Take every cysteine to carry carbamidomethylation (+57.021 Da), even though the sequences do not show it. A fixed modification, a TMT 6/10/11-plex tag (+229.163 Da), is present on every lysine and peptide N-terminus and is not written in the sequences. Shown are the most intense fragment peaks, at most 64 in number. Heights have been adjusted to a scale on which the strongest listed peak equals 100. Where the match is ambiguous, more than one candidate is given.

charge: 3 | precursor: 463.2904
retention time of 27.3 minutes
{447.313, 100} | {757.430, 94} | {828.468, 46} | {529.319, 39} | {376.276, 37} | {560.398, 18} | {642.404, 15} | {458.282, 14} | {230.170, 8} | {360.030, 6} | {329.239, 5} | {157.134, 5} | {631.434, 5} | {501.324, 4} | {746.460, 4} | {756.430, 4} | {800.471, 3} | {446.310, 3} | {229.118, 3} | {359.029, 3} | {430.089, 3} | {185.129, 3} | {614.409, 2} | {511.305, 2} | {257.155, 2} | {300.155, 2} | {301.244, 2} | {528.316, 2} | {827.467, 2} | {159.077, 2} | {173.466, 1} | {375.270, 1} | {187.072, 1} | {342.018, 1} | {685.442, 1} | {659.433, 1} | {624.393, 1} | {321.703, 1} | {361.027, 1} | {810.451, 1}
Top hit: VEALDALAK (99%)
Theoretical neutral mass: 1386.8488 Da
Mass error: +0.4 ppm
Backbone bonds with an ion: 8 of 8
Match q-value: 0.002
Protein's organism: Chlamydomonas reinhardtii
Observed mass: 1386.849 Da
Marked peaks:
ion	m/z
internal AL-CO	157.134
internal DA-CO	159.077
internal AL	185.129
internal DA	187.072
internal LD	229.118
whole tag	230.170
internal ALD	300.155
a1	301.244
b1	329.239
y1	376.276
y2	447.313
b2	458.282
a3	501.324
b3-H2O	511.305
b3	529.319
y3	560.398
y4-NH3	614.409
b4-H2O	624.393
y4	631.434
b4	642.404
y5	746.460
b5	757.430
a6	800.471
b6-H2O	810.451
b6	828.468

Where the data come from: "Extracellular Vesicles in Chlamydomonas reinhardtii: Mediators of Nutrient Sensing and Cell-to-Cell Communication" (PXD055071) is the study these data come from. The biological source of the sample is Chlamydomonas reinhardtii. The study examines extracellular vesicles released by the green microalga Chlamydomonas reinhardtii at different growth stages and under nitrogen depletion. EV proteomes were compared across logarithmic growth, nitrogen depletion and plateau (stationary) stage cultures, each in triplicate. Cells grown in TAP or nitrogen-free TAP under continuous light at 25 °C; extracellular vesicles isolated from culture medium and proteins analysed by LC-MS/MS on an Orbitrap Fusion. Recorded for this sample: material: extracellular vesicles from culture medium. The protease used was trypsin. Note that the data were acquired on Orbitrap Fusion with HCD fragmentation.